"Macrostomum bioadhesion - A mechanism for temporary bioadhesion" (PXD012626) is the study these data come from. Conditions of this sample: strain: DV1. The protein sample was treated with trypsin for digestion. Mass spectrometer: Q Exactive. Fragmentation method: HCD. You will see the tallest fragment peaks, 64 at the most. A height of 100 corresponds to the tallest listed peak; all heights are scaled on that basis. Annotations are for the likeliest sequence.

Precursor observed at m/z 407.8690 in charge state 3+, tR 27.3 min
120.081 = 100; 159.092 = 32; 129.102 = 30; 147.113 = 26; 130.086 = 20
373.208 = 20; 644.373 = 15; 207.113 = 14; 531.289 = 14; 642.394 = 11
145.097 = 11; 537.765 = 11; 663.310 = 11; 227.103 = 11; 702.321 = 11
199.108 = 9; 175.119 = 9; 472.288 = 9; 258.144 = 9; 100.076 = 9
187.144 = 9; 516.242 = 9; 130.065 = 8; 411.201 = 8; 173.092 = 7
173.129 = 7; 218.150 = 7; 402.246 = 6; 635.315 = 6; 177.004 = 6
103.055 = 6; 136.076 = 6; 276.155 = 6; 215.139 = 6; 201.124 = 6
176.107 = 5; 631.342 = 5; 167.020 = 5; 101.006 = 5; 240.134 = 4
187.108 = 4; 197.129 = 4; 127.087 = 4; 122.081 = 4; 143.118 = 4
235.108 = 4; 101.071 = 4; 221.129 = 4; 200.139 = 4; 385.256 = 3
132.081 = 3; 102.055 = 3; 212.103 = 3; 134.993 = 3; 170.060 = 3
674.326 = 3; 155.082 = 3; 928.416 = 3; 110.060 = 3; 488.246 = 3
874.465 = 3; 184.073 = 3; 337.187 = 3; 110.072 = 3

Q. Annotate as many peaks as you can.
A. 102.055: immonium E, 120.081: immonium F, 129.102: y1-H2O, 130.086: y1-NH3, 147.113: y1, 159.092: immonium W, 187.108: y3++, 199.108: internal-PE-CO, 221.129: a2, 227.103: internal-PE, 258.144: y2-H2O, 276.155: y2, 373.208: y3, 516.242: internal-TREE, 537.765: y8++, 635.315: a5, 663.310: b5

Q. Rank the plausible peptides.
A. FTREEWPEK 99%

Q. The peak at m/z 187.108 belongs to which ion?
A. m/z 187.108: y3++, the last 3 residues (PEK), charge 2+.

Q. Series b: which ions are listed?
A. b5.

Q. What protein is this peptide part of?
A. Glutathione transferase (A0A1I8IYL7), residues 292 to 300 (shared; other genes: 3).